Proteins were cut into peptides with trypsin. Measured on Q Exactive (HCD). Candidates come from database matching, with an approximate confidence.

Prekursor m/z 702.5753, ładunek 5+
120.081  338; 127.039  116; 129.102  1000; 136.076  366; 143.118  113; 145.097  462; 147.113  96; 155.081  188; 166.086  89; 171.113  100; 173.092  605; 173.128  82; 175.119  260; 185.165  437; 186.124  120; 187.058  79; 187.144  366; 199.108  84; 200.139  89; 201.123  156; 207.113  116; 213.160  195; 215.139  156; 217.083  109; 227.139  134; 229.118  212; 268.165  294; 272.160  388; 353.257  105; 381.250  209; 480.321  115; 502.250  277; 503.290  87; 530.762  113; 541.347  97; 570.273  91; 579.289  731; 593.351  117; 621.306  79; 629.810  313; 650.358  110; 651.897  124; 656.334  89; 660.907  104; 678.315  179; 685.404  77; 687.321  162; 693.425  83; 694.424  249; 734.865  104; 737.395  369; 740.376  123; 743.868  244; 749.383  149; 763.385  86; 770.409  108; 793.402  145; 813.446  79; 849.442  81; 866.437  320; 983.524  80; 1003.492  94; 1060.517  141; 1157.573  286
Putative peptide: TAVLGKDQVEQM(ox)KVPGLLVIDTPGHESFTNLR 98%
Mods: oxidation on M12
Formula: C154H254N42O49S
Calculated monoisotopic mass: 3507.8396 Da
Explained intensity: 66%
Bond coverage: 17 of 31
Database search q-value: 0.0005
Observed mass: 3507.840 Da
Order taken from the database: T1-A2, L4-Q8, V9-V14, P15-G16, T29-L31
Labelled peaks:
120.081  338 "Imm-F"; 127.039  116 "?"; 129.102  1000 "?"; 136.076  366 "?"; 143.118  113 "internal AV-28"; 145.097  462 "a2"; 147.113  96 "?"; 155.081  188 "b2-18"; 166.086  89 "?"; 171.113  100 "internal AV"; 173.092  605 "b2"; 173.128  82 "?"; 175.119  260 "y1"; 185.165  437 "internal VL-28"; 186.124  120 "internal GK"; 187.058  79 "?"; 187.144  366 "?"; 199.108  84 "internal TP"; 200.139  89 "?"; 201.123  156 "internal VE-28"; 207.113  116 "?"; 213.160  195 "internal VL"; 215.139  156 "?"; 217.083  109 "internal DT"; 227.139  134 "?"; 229.118  212 "internal VE"; 268.165  294 "internal PGL"; 272.160  388 "b3"; 353.257  105 "?"; 381.250  209 "internal PGLL"; 480.321  115 "internal PGLLV"; 502.250  277 "y8^2"; 503.290  87 "y4"; 530.762  113 "y9^2"; 541.347  97 "?"; 570.273  91 "?"; 579.289  731 "y10^2"; 593.351  117 "?"; 621.306  79 "?"; 629.810  313 "y11^2"; 650.358  110 "y5"; 651.897  124 "?"; 656.334  89 "?"; 660.907  104 "?"; 678.315  179 "y12-18^2"; 685.404  77 "?"; 687.321  162 "y12^2"; 693.425  83 "?"; 694.424  249 "?"; 734.865  104 "y13-18^2"; 737.395  369 "y6"; 740.376  123 "?"; 743.868  244 "y13^2"; 749.383  149 "?"; 763.385  86 "?"; 770.409  108 "?"; 793.402  145 "y14^2"; 813.446  79 "b8"; 849.442  81 "b16^2"; 866.437  320 "y7"; 983.524  80 "y18^2"; 1003.492  94 "y8"; 1060.517  141 "y9"; 1157.573  286 "y10"